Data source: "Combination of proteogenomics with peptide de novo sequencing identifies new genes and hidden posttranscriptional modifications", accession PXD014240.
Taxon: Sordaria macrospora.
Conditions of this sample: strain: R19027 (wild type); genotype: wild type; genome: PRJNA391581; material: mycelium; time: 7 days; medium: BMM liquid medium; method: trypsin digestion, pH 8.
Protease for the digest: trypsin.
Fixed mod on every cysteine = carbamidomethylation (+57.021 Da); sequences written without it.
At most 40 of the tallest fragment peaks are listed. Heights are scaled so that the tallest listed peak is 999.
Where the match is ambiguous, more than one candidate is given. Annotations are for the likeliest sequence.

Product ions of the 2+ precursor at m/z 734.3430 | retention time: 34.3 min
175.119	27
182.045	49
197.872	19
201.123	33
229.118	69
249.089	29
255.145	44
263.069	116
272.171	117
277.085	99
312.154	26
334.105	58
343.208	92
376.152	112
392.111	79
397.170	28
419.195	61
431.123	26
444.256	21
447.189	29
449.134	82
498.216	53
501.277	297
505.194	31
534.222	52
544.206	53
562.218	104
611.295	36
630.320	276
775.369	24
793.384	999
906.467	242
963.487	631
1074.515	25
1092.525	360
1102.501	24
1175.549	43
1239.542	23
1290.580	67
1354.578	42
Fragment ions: y1+ = 175.12, y2+ = 272.17, y3+ = 343.21, y4+ = 444.26, y5+ = 501.28, y6+ = 630.32, y7+ = 793.38, y8+ = 906.47, y9+ = 963.49, y10+ = 1092.53, b2+ = 229.12, b3+ = 376.15, b4+ = 505.19, b5+ = 562.22, y2-NH3+ = 255.15, y7-H2O+ = 775.37, y10-H2O+ = 1074.52, b3-CH4SO+ = 312.15, b5-CH4SO+ = 498.22, b5-H2O+ = 544.21, a2+ = 201.12, a5+ = 534.22, int. M[+15.9949]E-CO = 249.09, int. DM[+15.9949] = 263.07, int. M[+15.9949]E = 277.09, int. M[+15.9949]EG = 334.11, int. DM[+15.9949]E = 392.11, int. M[+15.9949]EGI = 447.19, int. DM[+15.9949]EG = 449.13
Candidate: IDM[+15.9949]EGIYEGTAPR - very high
Modified residues: oxidation on M3 | Elemental formula: C62H98N16O23S | Theoretical neutral mass: 1466.6711 Da | Precursor error: +0.2 ppm | Matched intensity: 91% | Protein: Coronin (SMACR_02227, A0A8S8ZN49) | Observed mass: 1466.671 Da | Order taken from the database: I1-D2